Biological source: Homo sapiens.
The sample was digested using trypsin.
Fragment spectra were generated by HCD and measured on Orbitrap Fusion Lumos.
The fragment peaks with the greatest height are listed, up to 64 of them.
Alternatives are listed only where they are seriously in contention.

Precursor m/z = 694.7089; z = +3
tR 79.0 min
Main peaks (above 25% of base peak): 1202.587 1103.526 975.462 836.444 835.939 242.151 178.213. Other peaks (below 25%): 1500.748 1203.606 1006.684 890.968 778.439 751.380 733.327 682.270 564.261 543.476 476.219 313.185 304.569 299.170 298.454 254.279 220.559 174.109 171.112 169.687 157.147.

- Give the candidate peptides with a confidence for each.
  AVLQAVGQLVQK(gg)EQWDR, probability 0.99

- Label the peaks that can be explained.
  y3 476.22, y5 733.33, y6 975.46, y7 1103.53, y8 1202.59, y11 1500.75, y13++ 835.94, b2 171.11, y14-H2O++ 890.97, internal QAV 299.17, internal LQA 313.19, y13++ 13C 836.44

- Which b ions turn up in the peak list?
  b2.

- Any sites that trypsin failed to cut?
  The peptide contains none.